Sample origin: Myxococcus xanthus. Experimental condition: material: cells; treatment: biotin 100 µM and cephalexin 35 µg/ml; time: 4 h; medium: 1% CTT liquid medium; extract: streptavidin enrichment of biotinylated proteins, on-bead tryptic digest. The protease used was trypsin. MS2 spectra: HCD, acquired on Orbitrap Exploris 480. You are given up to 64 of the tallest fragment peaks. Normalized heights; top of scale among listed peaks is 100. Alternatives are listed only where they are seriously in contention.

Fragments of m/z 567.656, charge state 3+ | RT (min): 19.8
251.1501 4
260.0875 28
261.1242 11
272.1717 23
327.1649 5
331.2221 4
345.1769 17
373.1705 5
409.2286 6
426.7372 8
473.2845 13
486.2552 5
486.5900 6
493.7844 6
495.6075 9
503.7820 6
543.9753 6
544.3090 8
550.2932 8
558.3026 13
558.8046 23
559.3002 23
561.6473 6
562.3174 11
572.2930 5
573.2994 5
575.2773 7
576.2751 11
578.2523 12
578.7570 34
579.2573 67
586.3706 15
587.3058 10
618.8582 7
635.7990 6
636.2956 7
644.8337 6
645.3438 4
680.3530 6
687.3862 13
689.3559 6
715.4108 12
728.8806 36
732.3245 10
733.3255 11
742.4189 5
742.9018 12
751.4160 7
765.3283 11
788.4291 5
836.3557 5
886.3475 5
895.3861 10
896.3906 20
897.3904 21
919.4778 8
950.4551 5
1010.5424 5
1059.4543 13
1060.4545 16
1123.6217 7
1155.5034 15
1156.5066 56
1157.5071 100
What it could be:
#1 AKQHLIGTHEIGLQR, probability 99%
PTMs: none
Calculated mass: 1699.9482 Da
Intensity explained: 18%
Bonds covered: 10 of 14
Annotation:
- y_4, 473.2845
- y_5, 586.3706
- y_6, 715.4108
- y_7++, 426.7372
- y_9, 1010.5424
- y_10, 1123.6217
- y_10++, 562.3174
- y_11++, 618.8582
- y_12++, 687.3862
- y_13++, 751.4160
- y_14+++, 543.9753
- b_9++, 493.7844
- b_10++, 558.3026
- y_13-H2O++, 742.4189
- y_13-NH3++, 742.9018
- parent-H2O+++, 561.6473
- y_14+++ M+1, 544.3090
Probable second peptide in the scan: AVGSDIPYYC(cam)YHPR, charge 3, m/z 566.60; its peaks: y_2 272.1717, y_3 409.2286, y_4 572.2930, y_5 732.3245, y_6 895.3861, y_8 1155.5034